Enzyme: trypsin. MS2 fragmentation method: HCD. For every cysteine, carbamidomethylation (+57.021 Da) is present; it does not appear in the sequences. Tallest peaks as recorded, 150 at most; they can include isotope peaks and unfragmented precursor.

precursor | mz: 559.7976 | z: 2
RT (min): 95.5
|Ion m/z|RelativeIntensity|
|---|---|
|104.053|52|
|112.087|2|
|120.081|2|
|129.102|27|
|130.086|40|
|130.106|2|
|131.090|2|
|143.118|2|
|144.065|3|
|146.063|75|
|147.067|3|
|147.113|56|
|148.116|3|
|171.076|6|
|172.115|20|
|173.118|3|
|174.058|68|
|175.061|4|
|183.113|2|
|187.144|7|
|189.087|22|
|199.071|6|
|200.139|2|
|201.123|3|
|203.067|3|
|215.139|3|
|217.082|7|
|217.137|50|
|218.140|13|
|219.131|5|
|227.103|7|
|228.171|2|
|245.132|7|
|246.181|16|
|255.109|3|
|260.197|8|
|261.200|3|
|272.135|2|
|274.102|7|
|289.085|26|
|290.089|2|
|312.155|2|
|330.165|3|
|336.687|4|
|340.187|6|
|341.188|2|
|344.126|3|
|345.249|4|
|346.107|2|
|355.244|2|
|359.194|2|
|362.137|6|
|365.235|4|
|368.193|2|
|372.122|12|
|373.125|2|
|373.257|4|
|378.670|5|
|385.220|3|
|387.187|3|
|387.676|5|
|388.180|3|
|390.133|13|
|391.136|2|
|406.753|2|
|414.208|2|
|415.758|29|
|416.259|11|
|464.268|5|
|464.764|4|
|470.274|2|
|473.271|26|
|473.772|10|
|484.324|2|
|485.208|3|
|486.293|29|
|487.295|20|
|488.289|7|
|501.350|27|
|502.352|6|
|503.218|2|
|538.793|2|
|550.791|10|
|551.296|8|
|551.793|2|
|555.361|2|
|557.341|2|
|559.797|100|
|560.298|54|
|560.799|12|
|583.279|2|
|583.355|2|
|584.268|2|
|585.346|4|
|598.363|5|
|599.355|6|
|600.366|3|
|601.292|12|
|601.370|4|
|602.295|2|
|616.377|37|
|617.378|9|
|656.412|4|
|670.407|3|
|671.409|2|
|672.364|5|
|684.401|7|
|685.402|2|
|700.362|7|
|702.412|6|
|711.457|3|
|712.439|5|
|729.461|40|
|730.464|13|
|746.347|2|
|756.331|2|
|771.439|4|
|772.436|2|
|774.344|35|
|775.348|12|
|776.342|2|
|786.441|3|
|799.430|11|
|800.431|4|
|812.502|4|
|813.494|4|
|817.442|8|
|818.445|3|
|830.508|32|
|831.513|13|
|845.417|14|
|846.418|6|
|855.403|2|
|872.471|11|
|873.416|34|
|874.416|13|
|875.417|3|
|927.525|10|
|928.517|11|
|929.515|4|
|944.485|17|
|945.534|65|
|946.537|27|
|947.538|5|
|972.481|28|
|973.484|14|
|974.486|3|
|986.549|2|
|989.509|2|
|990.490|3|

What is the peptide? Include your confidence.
{"[Acetyl]-MDTLDRVVK": 0.99}

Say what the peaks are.
147.113: y1+ | 246.181: y2+ | 345.249: y3+ | 501.350: y4+ | 616.377: y5+ | 729.461: y6+ | 365.235: y6++ | 830.508: y7+ | 415.758: y7++ | 945.534: y8+ | 473.271: y8++ | 174.058: b1+ | 289.085: b2+ | 390.133: b3+ | 503.218: b4+ | 774.344: b6+ | 387.676: b6++ | 873.416: b7+ | 972.481: b8+ | 129.102: y1-H2O+ | 130.086: y1-NH3+ | 228.171: y2-H2O+ | 484.324: y4-NH3+ | 598.363: y5-H2O+ | 599.355: y5-NH3+ | 711.457: y6-H2O+ | 712.439: y6-NH3+ | 812.502: y7-H2O+ | 406.753: y7-H2O++ | 927.525: y8-H2O+ | 928.517: y8-NH3+ | 464.268: y8-H2O++ | 372.122: b3-H2O+ | 485.208: b4-H2O+ | 756.331: b6-H2O+ | 378.670: b6-H2O++ | 855.403: b7-H2O+ | 146.063: a1+ | 362.137: a3+ | 746.347: a6+ | 845.417: a7+ | 944.485: a8+ | 550.791: precursor-H2O++ | 559.797: precursor++ | 187.144: TL-CO internal | 189.087: DT-CO internal | 199.071: DT-H2O internal | 215.139: TL internal | 217.082: DT internal | 272.135: DR internal | 312.155: DTL-H2O internal | 330.165: DTL internal | 355.244: RVV internal | 385.220: LDR internal | 470.274: DRVV internal | 104.053: immonium M | 112.087: immonium R-NH3 | 130.106: y1-H2O+ 13C | 131.090: y1-NH3+ 13C | 147.067: a1+ 13C | 148.116: y1+ 13C | 175.061: b1+ 13C | 290.089: b2+ 13C | 373.125: b3-H2O+ 13C | 388.180: b6++ 13C | 391.136: b3+ 13C | 416.259: y7++ 13C | 473.772: y8++ 13C | 502.352: y4+ 13C | 551.296: precursor-H2O++ 13C | 551.793: precursor-H2O++ 13C2 | 560.298: precursor++ 13C | 560.799: precursor++ 13C2 | 617.378: y5+ 13C | 730.464: y6+ 13C | 775.348: b6+ 13C | 831.513: y7+ 13C | 846.418: a7+ 13C | 874.416: b7+ 13C | 875.417: b7+ 13C2 | 929.515: y8-NH3+ 13C | 946.537: y8+ 13C | 947.538: y8+ 13C2 | 973.484: b8+ 13C | 974.486: b8+ 13C2

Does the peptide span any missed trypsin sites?
n = 1; after R6.

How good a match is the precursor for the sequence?
The error is +0.4 ppm relative to the theoretical m/z of 559.7973.

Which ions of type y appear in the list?
y1, y2, y3, y4, y5, y6, y7 and y8.

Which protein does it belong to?
Ribosome production factor 2 homolog (RPF2, Q9H7B2), residues 1 to 9.